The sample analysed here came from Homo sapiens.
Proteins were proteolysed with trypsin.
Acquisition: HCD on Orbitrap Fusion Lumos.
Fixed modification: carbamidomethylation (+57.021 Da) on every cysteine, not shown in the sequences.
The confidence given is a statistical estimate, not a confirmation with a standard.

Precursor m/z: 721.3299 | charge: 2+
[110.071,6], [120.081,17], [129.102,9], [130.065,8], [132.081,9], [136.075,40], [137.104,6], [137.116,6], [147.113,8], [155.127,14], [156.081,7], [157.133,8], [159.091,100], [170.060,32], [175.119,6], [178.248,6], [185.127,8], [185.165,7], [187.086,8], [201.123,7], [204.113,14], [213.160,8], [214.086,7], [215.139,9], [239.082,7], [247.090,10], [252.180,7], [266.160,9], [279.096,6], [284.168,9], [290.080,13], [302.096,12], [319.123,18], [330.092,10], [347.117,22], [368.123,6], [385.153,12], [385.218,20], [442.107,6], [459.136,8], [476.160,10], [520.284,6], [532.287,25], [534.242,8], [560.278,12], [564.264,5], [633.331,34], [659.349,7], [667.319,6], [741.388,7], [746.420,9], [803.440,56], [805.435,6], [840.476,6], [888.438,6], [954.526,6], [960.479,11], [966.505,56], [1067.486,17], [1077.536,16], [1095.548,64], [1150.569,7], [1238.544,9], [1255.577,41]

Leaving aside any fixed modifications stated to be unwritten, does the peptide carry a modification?
Yes, the peptide bears a heavy SILAC label on K11.

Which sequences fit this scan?
WCEYGLTFTEK(+8.01)
Estimated confidence: 99%

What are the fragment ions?
imm. F (120.081) | imm. Y (136.075) | y1-H2O (137.116) | y1 (155.127) | imm. W (159.091) | int. LT (215.139) | y2-H2O (266.160) | y2 (284.168) | int. CE (290.080) | a2 (319.123) | b2 (347.117) | y3 (385.218) | b3 (476.160) | y4 (532.287) | y5 (633.331) | y6 (746.420) | y7 (803.440) | y8 (966.505) | y9-H2O (1077.536) | y9 (1095.548) | y10-NH3 (1238.544) | y10 (1255.577)

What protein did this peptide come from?
Non-selective voltage-gated ion channel VDAC2 (VDAC2, P45880), residues 75 to 85.